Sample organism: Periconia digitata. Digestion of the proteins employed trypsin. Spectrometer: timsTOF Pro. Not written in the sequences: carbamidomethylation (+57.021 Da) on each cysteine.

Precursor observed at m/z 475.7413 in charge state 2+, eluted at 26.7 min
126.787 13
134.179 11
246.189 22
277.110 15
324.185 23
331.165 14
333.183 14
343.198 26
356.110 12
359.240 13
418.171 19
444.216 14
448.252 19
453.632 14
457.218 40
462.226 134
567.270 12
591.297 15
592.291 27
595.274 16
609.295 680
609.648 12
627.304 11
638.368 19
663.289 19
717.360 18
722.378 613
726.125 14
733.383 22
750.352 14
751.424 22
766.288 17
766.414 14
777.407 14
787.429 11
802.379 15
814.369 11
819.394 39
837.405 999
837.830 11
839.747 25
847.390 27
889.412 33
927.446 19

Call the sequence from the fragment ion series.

Precursor m/z = 475.7413, charge = 2+, neutral mass = 949.468 Da.

y series from the C-terminal end, starting value H2O + H+ (19.018):
y 333.183: +314.165 = possibly K + W
y 462.226: +129.043 = E
y 609.295: +147.069 = F
y 722.378: +113.083 = L/I
y 837.405: +115.027 = D
End of the y ladder to MH+: 113.07 = L/I

Partial sequence: LDLFE[314.165]. Each L may be isoleucine.

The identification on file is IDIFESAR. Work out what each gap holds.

314.165 Da is SAR, whose residues add up to 314.170.
Whole peptide: calculated 949.487 Da, measured 949.468.

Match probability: 0.90
Explained peaks: 333.183 (y3); 444.216 (y4-H2O); 462.226 (y4); 609.295 (y5); 722.378 (y6); 819.394 (y7-H2O); 837.405 (y7)